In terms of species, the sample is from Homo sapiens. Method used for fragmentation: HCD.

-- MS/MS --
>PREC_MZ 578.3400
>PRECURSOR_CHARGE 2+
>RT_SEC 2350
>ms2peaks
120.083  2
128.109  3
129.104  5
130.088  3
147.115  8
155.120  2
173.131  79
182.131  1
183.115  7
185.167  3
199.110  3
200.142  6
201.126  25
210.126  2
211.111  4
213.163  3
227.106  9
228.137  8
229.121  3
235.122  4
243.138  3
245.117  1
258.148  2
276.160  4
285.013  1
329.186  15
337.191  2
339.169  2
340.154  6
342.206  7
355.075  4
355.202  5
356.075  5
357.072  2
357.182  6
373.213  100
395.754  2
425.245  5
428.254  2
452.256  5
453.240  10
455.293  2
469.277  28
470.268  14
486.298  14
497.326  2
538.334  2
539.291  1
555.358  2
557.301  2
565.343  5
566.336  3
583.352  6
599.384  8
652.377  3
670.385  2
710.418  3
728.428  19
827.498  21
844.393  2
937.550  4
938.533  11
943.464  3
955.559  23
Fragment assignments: 147.115: y1+ +K, 276.160: y2+ +E, 373.213: y3+ +P, 486.298: y4+ +I, 599.384: y5+ +L, 728.428: y6+ +E, 827.498: y7+ +V, 955.559: y8+ +Q, 201.126: b2+ +TV, 329.186: b3+ +Q, 428.254: b4+ +V, 557.301: b5+ +E, 670.385: b6+ +L, 129.104: y1-H2O+, 130.088: y1-NH3+, 258.148: y2-H2O+, 355.202: y3-H2O+, 710.418: y6-H2O+, 937.550: y8-H2O+, 938.533: y8-NH3+, 469.277: y8-H2O++, 183.115: b2-H2O+, 539.291: b5-H2O+, 652.377: b6-H2O+, 173.131: a2+, 199.110: int PE-CO, 200.142: int VQ-CO, 211.111: int VE-H2O, 227.106: int PE, 228.137: int VQ, 229.121: int VE, 243.138: int EL, 339.169: int QVE-H2O, 342.206: int VEL, 357.182: int QVE, 455.293: int VELI, 470.268: int QVEL
Suggested sequence: TVQVELIPEK (confident, 99%)
Chemical formula: C52H90N12O17 | Theoretical neutral mass: 1154.6547 Da | Error: +9.3 ppm | Cleavages seen: 8 of 9 | Taxon: Homo sapiens